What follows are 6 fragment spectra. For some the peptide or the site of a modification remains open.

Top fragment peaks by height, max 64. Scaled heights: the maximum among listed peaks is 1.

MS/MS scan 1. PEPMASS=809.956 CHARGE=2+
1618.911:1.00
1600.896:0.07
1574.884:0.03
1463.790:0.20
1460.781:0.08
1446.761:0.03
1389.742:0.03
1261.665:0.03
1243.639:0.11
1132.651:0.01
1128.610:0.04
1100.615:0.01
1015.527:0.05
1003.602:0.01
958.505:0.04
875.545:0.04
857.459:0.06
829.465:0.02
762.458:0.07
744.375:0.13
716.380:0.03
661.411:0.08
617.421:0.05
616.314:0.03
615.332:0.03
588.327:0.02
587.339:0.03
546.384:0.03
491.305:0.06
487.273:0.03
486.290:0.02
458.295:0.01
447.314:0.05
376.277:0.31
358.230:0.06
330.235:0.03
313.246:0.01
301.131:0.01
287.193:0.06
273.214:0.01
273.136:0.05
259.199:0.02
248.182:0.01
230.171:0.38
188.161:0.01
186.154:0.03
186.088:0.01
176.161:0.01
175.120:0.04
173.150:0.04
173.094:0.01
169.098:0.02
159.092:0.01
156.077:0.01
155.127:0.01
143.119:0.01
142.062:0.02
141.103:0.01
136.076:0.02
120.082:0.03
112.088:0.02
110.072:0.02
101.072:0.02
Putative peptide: [+229.1629]-GAQ[+0.9840]EQLTGIDK[+229.1629] 98%
Molecular formula: C64[13C]8H121N15[15N]2O24; Calculated monoisotopic mass: 1617.8979 Da; From protein: Outer membrane protein assembly factor BamC (bamC, Q0KCC5); Neutral mass: 1617.897 Da
What each peak is:
101.072: imm. Q
230.171: intact tag
259.199: a1
287.193: b1
330.235: a2
358.230: b2
376.277: y1
487.273: b3
491.305: y2
616.314: b4
661.411: y4
716.380: a5
744.375: b5
762.458: y5
829.465: a6
857.459: b6
875.545: y6
958.505: b7
1003.602: y7
1015.527: b8
1100.615: a9
1128.610: b9
1132.651: y8
1243.639: b10
1618.911: precursor

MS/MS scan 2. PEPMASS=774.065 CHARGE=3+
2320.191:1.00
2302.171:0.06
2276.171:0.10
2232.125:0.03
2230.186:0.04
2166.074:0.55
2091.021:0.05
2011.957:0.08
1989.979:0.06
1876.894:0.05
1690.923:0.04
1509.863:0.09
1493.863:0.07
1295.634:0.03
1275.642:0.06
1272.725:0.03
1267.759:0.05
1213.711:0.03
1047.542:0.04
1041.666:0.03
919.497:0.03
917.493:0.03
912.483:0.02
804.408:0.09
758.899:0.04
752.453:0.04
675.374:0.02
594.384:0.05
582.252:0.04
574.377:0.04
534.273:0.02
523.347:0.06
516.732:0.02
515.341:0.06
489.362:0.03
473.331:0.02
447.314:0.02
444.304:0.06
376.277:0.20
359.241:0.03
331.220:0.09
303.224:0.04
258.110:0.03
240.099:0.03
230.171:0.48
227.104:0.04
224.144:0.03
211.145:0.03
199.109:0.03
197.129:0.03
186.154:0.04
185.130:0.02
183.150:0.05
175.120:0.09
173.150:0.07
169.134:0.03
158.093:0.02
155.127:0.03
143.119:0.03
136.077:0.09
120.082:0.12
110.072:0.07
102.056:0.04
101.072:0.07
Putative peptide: no confident match
Neutral mass: 2319.173 Da

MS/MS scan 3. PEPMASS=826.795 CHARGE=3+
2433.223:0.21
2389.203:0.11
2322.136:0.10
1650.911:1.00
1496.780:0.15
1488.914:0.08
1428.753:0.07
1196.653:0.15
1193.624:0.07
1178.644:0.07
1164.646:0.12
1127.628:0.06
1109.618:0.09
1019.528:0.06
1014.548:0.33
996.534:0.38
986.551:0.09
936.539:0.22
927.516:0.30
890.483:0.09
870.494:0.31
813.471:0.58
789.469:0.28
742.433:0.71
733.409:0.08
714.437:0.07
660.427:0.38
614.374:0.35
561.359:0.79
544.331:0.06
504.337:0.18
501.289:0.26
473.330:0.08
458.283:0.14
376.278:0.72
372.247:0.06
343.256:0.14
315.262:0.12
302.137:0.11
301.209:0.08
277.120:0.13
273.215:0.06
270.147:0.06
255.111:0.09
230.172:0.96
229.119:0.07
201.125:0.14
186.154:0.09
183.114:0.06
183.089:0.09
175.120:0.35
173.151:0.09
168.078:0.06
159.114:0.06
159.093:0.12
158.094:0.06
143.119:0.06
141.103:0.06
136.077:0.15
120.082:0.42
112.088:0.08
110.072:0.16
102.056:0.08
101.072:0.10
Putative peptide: [+229.1629]-AAELQAGGSLSVDLFEVGQK[+229.1629] isolated at M+1 99%
Molecular formula: C104[13C]8H183N25[15N]2O35; Calculated monoisotopic mass: 2476.3579 Da; From protein: Large ribosomal subunit protein uL3 (rplC, Q0K619); Neutral mass: 2477.363 Da (M+1 peak)
What each peak is:
101.072: imm. Q
102.056: imm. E
120.082: imm. F
183.114: internal-SL-H2O
201.125: internal-SL
229.119: internal-DL
230.172: intact tag
273.215: a1
277.120: internal-FE
301.209: b1
302.137: internal-SVD
372.247: b2
376.278: y1
501.289: b3
504.337: y2
544.331: y3-NH3
561.359: y3
614.374: b4
660.427: y4
714.437: a5
742.433: b5
789.469: y5
813.471: b6
870.494: b7
927.516: b8
936.539: y6
986.551: a9
996.534: b9-H2O
1014.548: b9
1109.618: b10-H2O
1127.628: b10
1164.646: y8
1196.653: b11-H2O
1428.753: b13

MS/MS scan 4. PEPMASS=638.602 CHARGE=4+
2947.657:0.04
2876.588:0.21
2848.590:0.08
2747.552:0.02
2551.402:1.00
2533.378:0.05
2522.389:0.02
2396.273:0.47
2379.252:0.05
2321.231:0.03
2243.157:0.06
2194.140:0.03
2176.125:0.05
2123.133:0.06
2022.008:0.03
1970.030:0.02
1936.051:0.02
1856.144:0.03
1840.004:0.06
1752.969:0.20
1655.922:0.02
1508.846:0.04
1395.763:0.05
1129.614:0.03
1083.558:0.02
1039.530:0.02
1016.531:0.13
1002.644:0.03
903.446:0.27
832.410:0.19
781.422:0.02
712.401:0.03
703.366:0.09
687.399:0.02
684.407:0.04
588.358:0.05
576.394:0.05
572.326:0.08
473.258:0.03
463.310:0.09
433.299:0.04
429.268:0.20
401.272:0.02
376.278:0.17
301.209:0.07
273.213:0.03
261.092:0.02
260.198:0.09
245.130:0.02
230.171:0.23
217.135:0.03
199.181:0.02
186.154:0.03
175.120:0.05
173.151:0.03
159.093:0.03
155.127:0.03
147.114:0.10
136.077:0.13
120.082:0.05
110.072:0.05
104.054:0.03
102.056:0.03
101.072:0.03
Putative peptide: [+229.1629]-AQPWSPFIAGNEGK[+229.1629]PDK[+229.1629] with a sodium ion in place of a proton (+21.982 Da) (unlocalised) 90%
Neutral mass: 2550.379 Da
What each peak is:
101.072: imm. Q
120.082: imm. F
159.093: imm. W
230.171: intact tag
273.213: a1
301.209: b1
376.278: y1
401.272: a2
429.268: b2
588.358: y3
684.407: a4
712.401: b4
781.422: b5-H2O
1002.644: y5
1395.763: y9
1508.846: y10
1655.922: y11
1752.969: y12
1840.004: y13
2123.133: y15
2176.125: b16
2551.402: precursor

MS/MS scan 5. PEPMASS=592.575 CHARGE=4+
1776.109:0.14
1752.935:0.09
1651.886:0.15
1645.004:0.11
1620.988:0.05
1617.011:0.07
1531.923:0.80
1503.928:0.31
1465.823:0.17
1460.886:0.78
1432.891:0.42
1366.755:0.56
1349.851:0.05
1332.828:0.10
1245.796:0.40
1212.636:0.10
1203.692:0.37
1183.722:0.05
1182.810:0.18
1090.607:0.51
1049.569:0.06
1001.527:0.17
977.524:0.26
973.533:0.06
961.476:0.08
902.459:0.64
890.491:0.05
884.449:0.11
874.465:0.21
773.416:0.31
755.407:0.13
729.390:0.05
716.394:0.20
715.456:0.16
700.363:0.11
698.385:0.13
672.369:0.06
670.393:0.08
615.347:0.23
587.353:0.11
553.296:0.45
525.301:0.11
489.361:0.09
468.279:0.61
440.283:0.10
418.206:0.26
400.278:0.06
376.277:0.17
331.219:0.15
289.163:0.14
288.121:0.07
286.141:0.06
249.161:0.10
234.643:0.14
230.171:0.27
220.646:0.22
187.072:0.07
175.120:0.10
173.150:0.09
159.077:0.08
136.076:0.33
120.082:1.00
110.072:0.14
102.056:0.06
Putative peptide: [+229.1629]-THFTGEVYILSK[+229.1629]DEGGR 99%
Molecular formula: C100[13C]8H169N25[15N]2O32; Calculated monoisotopic mass: 2366.2636 Da; From protein: Elongation factor Tu (tuf1, Q0K5Z9); Neutral mass: 2366.271 Da
What each peak is:
102.056: imm. E
110.072: imm. H
120.082: imm. F
136.076: imm. Y
159.077: internal-TG
175.120: y1
187.072: internal-GE
230.171: intact tag
234.643: b2^2
286.141: internal-GEV
288.121: internal-TGE
289.163: y3
331.219: b1
418.206: y4
440.283: a2
468.279: b2
587.353: a3
615.347: b3
698.385: b4-H2O
716.394: b4
755.407: b5-H2O
773.416: b5
874.465: a6
884.449: b6-H2O
890.491: y6
902.459: b6
973.533: a7
977.524: y7
1001.527: b7
1090.607: y8
1203.692: y9
1366.755: y10
1465.823: y11
1651.886: y13
1752.935: y14

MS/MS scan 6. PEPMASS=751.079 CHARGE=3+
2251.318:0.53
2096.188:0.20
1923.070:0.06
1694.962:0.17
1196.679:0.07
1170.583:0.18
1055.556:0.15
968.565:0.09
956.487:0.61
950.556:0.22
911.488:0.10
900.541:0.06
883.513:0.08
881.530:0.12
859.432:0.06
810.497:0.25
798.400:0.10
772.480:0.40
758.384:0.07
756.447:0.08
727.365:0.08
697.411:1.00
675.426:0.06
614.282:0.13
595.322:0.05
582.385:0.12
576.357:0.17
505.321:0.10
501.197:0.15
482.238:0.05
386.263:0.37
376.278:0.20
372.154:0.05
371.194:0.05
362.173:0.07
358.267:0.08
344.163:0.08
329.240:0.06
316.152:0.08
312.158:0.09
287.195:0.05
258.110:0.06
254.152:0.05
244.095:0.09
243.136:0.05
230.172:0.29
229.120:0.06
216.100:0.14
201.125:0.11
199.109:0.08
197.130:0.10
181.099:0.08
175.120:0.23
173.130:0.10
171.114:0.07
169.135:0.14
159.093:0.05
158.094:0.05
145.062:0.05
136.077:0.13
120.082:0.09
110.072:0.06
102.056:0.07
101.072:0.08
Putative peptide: [+229.1629]-GVPVDLASIDVPTYIYGSR 99%
Molecular formula: C100[13C]4H164N23[15N]O31; Calculated monoisotopic mass: 2250.2099 Da; From protein: Poly(3-hydroxyalkanoate) polymerase subunit PhaC (phaC, P23608); Neutral mass: 2250.215 Da
What each peak is:
136.077: imm. Y
145.062: internal-GS
158.094: y1-NH3
169.135: internal-VP-CO
171.114: internal-PT-CO
173.130: internal-SI-CO
175.120: y1
181.099: internal-PT-H2O
197.130: internal-VP
199.109: internal-PT
201.125: internal-SI
229.120: internal-DL
230.172: intact tag
287.195: b1
312.158: internal-PVD
316.152: internal-SID
344.163: internal-PTY-H2O
358.267: a2
362.173: internal-PTY
386.263: b2
482.238: y4
582.385: b4
595.322: y5
697.411: b5
758.384: y6
810.497: b6
859.432: y7
881.530: b7
950.556: b8-H2O
956.487: y8
968.565: b8
1055.556: y9
1170.583: y10
1196.679: b10

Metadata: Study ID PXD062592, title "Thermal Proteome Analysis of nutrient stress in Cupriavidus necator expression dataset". In terms of species, the sample is from Cupriavidus necator H16. Proteins were proteolysed with trypsin. Instrument used: Q Exactive. Multiply charged fragments may be listed at their singly charged m/z, since the data were charge-deconvoluted.